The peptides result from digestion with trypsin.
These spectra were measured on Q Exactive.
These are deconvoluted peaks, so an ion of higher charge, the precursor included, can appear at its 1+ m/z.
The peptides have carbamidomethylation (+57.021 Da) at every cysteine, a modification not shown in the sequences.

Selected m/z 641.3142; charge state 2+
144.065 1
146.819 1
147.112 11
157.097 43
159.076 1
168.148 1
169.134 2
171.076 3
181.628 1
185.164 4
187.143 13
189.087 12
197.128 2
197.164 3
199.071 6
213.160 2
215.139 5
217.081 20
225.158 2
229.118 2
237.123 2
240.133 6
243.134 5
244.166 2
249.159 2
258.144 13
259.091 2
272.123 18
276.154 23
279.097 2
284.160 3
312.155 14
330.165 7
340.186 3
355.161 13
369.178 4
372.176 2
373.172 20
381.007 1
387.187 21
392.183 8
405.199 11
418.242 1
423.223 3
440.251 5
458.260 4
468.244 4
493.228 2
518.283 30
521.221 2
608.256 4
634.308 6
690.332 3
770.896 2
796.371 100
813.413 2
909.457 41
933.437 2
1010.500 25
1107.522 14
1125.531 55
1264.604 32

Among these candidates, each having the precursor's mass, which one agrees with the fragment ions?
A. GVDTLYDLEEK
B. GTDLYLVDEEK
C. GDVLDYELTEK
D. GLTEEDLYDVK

A, sequence GVDTLYDLEEK. How many b and y ions match? 11 for A, 5 for B, 4 for C and 1 for D.

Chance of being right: 99%
Peak annotations:
mz,ion
147.112,y1
157.097,b2
187.143,int. TL-CO
189.087,int. DT-CO
197.128,int. TL-H2O
199.071,int. DT-H2O
215.139,int. TL
217.081,int. DT
229.118,int. DL
243.134,int. LE
258.144,y2-H2O
259.091,int. EE
272.123,b3
276.154,y2
279.097,int. YD
312.155,int. DTL-H2O
330.165,int. DTL
355.161,b4-H2O
372.176,int. LEE
373.172,b4
387.187,y3-H2O
392.183,int. LYD
405.199,y3
468.244,b5-H2O
493.228,int. DTLY
518.283,y4
521.221,int. YDLE
796.371,y6
909.457,y7
1010.500,y8
1107.522,y9-H2O
1125.531,y9